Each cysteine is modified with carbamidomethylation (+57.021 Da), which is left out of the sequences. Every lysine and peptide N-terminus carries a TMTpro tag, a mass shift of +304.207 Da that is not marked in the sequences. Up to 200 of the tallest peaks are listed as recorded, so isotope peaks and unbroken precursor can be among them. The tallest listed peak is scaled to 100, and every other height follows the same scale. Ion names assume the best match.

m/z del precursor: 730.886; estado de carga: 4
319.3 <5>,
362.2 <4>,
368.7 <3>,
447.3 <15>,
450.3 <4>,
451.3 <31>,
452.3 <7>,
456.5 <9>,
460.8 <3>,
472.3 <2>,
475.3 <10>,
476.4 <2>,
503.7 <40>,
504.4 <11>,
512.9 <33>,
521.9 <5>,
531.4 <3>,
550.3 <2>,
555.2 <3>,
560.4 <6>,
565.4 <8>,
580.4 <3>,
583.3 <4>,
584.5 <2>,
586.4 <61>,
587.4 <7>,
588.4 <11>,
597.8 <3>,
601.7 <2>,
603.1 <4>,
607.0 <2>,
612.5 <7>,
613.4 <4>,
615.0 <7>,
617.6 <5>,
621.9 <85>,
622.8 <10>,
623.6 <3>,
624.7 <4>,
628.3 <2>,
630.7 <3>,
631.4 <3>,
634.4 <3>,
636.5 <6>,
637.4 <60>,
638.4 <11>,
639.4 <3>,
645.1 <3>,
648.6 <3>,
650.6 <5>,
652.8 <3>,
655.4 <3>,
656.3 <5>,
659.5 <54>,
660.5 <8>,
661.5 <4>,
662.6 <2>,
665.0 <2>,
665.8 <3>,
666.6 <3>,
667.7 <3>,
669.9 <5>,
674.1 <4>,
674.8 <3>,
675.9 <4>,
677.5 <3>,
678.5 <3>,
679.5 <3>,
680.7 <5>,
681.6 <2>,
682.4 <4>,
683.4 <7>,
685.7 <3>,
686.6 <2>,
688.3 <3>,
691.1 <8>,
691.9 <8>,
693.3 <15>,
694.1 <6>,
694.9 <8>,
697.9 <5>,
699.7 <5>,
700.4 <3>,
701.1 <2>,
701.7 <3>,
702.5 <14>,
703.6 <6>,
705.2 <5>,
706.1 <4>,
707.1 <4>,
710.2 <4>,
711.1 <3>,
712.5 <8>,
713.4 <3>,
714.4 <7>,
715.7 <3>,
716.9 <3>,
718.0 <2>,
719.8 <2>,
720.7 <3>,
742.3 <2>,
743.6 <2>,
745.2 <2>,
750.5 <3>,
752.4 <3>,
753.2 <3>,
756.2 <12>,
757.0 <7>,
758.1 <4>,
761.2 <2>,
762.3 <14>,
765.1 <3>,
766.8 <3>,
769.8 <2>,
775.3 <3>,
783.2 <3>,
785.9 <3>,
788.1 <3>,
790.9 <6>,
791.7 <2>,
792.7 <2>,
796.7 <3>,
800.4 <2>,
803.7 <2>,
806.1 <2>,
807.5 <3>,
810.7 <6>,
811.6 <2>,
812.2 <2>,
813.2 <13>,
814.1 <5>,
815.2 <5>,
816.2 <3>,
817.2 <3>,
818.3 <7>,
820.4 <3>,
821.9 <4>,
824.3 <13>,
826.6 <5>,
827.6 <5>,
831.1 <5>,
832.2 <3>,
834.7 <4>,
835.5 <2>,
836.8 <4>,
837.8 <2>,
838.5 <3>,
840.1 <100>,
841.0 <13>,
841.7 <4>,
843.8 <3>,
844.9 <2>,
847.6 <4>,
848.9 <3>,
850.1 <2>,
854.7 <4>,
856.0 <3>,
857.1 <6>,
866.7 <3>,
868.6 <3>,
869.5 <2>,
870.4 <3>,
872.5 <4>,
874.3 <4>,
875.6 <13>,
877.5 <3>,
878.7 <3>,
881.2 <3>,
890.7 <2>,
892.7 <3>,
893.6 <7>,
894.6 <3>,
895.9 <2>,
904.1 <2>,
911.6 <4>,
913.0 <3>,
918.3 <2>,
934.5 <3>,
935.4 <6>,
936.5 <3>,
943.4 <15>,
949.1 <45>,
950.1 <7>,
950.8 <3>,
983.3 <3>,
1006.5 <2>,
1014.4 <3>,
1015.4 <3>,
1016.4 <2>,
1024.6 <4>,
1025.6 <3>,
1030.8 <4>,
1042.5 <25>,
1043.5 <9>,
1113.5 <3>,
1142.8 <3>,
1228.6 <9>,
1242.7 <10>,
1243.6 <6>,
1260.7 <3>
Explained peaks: y12^2 (840.1); b8^2 (621.9); b7^2 (586.4); y2 (637.4); y14^2 (949.1); b6^2 (512.9); y1 (451.3); y13^2 (875.6); y2 isotope (638.4); b8 (1242.7); b5^2 (456.5); b8 isotope (1243.6); b5 (911.6); b6 (1024.6); b3 (682.4); y4 (807.5); b6 isotope (1025.6)
Ranked matches:
1. FMVQTIFAPPNTSDMEAVWK (99%)
Elemental formula: C122[13C]14H208N26[15N]4O36S2; Theoretical neutral mass: 2919.5160 Da; Explained intensity: 35%; Source protein: Vesicle-associated membrane protein-associated protein A (VAPA, Q9P0L0)

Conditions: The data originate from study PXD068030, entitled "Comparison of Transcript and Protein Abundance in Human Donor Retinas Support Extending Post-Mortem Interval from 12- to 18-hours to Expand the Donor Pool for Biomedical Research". The material is from Homo sapiens. Cleaved with trypsin. Instrument: Orbitrap Eclipse (fragmentation by CID). Fragment tolerance: 0.5 m/z.